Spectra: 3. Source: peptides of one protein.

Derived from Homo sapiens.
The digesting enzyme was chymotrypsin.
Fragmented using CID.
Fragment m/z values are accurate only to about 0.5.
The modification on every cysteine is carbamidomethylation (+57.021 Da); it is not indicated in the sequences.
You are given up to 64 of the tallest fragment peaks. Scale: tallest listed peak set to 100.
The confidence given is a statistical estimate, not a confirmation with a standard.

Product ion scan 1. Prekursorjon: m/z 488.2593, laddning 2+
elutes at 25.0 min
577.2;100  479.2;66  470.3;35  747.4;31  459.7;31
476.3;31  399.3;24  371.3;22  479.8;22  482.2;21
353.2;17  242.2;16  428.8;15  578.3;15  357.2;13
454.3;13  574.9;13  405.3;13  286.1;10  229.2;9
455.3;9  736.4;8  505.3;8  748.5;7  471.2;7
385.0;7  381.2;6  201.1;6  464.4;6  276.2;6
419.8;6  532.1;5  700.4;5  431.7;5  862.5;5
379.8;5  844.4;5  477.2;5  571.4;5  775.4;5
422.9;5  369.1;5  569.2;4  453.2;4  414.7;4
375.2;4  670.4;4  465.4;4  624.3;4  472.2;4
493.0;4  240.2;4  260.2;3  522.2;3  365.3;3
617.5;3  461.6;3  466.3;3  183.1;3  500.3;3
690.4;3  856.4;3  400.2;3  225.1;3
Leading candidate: LDGLTAERT, confident
Annotation: 276.2 -> y2, 405.3 -> y3, 476.3 -> y4, 577.2 -> y5, 690.4 -> y6, 747.4 -> y7, 862.5 -> y8, 431.7 -> y8(2+), 229.2 -> b2, 286.1 -> b3, 399.3 -> b4, 500.3 -> b5, 571.4 -> b6, 700.4 -> b7, 856.4 -> b8, 428.8 -> b8(2+), 844.4 -> y8-H2O, 381.2 -> b4-H2O, 201.1 -> a2, 371.3 -> a4, 479.2 -> parent-H2O(2+), 400.2 -> b4 isotope, 477.2 -> y4 isotope, 578.3 -> y5 isotope, 748.5 -> y7 isotope

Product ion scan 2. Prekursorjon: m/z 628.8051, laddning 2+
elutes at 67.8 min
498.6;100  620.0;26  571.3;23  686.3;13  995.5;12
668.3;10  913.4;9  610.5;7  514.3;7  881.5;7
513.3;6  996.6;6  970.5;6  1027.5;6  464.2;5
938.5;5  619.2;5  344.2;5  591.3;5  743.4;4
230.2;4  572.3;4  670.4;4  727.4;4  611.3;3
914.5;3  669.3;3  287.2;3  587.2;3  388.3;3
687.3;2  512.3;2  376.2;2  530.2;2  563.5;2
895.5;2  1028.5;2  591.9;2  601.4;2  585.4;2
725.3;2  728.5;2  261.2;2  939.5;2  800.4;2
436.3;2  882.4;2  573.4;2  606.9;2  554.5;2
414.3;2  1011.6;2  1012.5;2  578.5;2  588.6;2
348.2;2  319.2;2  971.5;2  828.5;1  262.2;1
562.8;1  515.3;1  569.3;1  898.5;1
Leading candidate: GGFGGPGGVGGLGGPGG, confident
Annotation: 230.2 -> y3, 287.2 -> y4, 344.2 -> y5, 514.3 -> y7, 571.3 -> y8, 670.4 -> y9, 727.4 -> y10, 881.5 -> y12, 938.5 -> y13, 995.5 -> y14, 376.2 -> b5, 530.2 -> b7, 587.2 -> b8, 686.3 -> b9, 743.4 -> b10, 913.4 -> b12, 970.5 -> b13, 1027.5 -> b14, 512.3 -> b7-H2O, 668.3 -> b9-H2O, 895.5 -> b12-H2O, 620.0 -> parent-H2O(2+), 515.3 -> y7 isotope, 572.3 -> y8 isotope, 669.3 -> b9-H2O isotope, 687.3 -> b9 isotope, 728.5 -> y10 isotope, 882.4 -> y12 isotope, 914.5 -> b12 isotope, 939.5 -> y13 isotope, 971.5 -> b13 isotope, 996.6 -> y14 isotope, 1028.5 -> b14 isotope

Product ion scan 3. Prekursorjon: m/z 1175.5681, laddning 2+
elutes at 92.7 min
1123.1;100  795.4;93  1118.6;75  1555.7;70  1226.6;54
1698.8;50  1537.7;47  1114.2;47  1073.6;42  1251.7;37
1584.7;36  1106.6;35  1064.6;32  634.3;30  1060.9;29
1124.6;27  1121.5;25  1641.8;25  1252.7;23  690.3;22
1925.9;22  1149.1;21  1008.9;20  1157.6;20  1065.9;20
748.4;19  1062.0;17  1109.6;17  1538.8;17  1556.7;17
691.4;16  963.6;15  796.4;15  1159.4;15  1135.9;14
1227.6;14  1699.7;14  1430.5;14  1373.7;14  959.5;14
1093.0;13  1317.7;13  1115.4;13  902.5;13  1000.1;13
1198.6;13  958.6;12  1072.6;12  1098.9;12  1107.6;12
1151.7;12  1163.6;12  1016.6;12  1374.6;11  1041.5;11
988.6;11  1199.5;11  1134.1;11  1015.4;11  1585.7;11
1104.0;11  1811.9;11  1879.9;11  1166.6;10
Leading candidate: GGPGGVGGLGGPGGFGPGGYPGGIHEVS, confident
Annotation: 795.4 -> y8, 958.6 -> y9, 1015.4 -> y10, 1072.6 -> y11, 1226.6 -> y13, 1373.7 -> y14, 1430.5 -> y15, 1584.7 -> y17, 1641.8 -> y18, 1698.8 -> y19, 1811.9 -> y20, 1925.9 -> y22, 963.6 -> y22(2+), 1041.5 -> y24(2+), 1118.6 -> y26(2+), 1124.6 -> b15, 1555.7 -> b20, 1879.9 -> b24, 1008.9 -> b25(2+), 1073.6 -> b26(2+), 1123.1 -> b27(2+), 634.3 -> b9-H2O, 748.4 -> b11-H2O, 959.5 -> b14-H2O, 1106.6 -> b15-H2O, 1163.6 -> b16-H2O, 1537.7 -> b20-H2O, 1166.6 -> parent-H2O(2+), 796.4 -> y8 isotope, 1107.6 -> b15-H2O isotope, 1227.6 -> y13 isotope, 1538.8 -> b20-H2O isotope, 1556.7 -> b20 isotope, 1585.7 -> y17 isotope, 1699.7 -> y19 isotope

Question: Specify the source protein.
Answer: Keratin, type II cytoskeletal 2 epidermal (KRT2, P35908).

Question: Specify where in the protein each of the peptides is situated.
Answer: GGFGGPGGVGGLGGPGG (124-140), GGPGGVGGLGGPGGFGPGGYPGGIHEVS (127-154), LDGLTAERT (240-248).

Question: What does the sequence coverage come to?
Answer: They cover 6% of the protein, 40 of its 639 residues.